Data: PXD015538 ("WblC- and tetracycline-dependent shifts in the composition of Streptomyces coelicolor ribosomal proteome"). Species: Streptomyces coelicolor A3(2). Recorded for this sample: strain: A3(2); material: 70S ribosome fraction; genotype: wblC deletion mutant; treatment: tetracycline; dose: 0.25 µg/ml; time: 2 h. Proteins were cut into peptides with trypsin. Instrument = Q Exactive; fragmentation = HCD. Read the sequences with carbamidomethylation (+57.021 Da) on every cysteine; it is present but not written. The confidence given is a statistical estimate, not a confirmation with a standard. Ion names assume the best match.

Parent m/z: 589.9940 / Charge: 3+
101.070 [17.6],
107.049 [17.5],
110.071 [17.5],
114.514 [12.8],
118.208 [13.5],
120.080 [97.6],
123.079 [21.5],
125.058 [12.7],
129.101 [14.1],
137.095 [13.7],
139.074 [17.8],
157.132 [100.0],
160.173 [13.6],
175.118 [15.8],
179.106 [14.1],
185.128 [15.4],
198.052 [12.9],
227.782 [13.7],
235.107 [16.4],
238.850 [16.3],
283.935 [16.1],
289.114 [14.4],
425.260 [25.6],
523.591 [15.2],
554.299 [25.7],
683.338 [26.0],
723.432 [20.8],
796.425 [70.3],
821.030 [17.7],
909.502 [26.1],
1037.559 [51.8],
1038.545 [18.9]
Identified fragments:
y1: 175.118
y3: 425.260
y4: 554.299
y5: 683.338
y6: 796.425
y7: 909.502
y8: 1037.559
b2: 185.128
a2: 157.132
internal SF: 235.107
Q immonium: 101.070
H immonium: 110.071
F immonium: 120.080
Candidates, best first:
  ALQSFALQLLEEHLR (high, 99%)
From protein: Metal-sensitive transcriptional regulator (SCO4136, Q9KZW5); Location: 88-102; Organism: Streptomyces coelicolor; Stretches of unproven order: A1-L2, Q3-L7, H13-L14